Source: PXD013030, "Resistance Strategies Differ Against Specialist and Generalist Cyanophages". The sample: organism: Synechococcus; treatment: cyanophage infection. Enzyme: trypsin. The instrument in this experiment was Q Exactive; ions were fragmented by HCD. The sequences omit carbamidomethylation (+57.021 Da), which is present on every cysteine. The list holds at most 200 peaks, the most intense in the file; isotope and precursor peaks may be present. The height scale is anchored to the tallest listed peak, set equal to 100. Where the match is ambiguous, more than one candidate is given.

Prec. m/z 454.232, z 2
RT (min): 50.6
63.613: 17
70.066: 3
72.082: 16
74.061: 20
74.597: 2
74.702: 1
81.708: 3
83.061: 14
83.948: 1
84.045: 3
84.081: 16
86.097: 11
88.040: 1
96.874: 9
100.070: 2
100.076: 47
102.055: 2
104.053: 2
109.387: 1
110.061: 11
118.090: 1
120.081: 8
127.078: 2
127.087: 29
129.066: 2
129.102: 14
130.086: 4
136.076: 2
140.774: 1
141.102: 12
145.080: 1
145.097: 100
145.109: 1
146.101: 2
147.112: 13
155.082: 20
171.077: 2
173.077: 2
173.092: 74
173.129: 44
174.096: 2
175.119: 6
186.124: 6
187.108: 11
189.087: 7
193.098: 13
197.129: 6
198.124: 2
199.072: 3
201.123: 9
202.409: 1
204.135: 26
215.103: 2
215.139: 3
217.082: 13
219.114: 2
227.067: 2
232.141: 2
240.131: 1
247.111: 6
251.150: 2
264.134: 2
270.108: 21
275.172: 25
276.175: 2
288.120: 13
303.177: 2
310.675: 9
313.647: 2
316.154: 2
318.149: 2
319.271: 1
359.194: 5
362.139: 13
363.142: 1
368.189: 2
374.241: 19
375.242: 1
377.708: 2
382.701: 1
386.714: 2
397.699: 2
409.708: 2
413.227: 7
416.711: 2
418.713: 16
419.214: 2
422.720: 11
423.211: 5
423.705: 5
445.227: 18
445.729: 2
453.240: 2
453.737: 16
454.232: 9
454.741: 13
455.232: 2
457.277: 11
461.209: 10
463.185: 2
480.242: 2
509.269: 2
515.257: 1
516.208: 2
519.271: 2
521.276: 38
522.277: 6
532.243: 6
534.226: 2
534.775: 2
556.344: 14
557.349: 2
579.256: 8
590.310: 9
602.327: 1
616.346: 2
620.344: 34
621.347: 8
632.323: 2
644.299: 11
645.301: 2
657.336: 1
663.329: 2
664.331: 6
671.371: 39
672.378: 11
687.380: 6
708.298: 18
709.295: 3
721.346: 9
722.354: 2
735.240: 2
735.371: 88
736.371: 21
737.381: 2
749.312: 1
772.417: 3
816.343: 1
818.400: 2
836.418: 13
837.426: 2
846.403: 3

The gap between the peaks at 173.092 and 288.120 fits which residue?
The residue mass of aspartate (D) is 115.027, which matches the gap of 115.028.

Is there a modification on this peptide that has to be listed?
Yes, the peptide is modified: oxidation on M5.

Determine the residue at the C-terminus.
Lysine (K).

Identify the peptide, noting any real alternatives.
ATDVM[+15.9949]VAGK
Match probability: 99%
Close rivals: nothing close

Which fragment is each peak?
imm V (72.082) | imm T (74.061) | imm K-NH3 (84.081) | imm D (88.040) | imm M (104.053) | internal AG (129.066) | y1-H2O (129.102) | y1-NH3 (130.086) | a2 (145.097) | a2 13C (146.101) | y1 (147.112) | b2-H2O (155.082) | b2 (173.092) | b2 13C (174.096) | y2-H2O (186.124) | y2-NH3 (187.108) | internal TD-CO (189.087) | internal TD-H2O (199.072) | y2 (204.135) | internal DV (215.103) | internal TD (217.082) | internal VM[+15.9949] (247.111) | b3-H2O (270.108) | y3 (275.172) | y3 13C (276.175) | b3 (288.120) | y6 2+ (310.675) | internal M[+15.9949]VA (318.149) | internal DVM[+15.9949] (362.139) | internal DVM[+15.9949] 13C (363.142) | y7 2+ (368.189) | y4 (374.241) | y4 13C (375.242) | y8-CH4SO 2+ (386.714) | y8-H2O 2+ (409.708) | y8 2+ (418.713) | y8 2+ 13C (419.214) | p-H2O 2+ (445.227) | p-H2O 2+ 13C (445.729) | p 2+ (454.232) | y5-CH4SO (457.277) | internal DVM[+15.9949]V (461.209) | internal TDVM[+15.9949] (463.185) | b5-H2O (516.208) | y5 (521.276) | y5 13C (522.277) | b5 (534.226) | y6-CH4SO (556.344) | y6-CH4SO 13C (557.349) | y6 (620.344) | y6 13C (621.347) | y7-CH4SO (671.371) | y7-CH4SO 13C (672.378) | y7 (735.371) | y7 13C (736.371) | y8-CH4SO (772.417) | y8 (836.418) | y8 13C (837.426)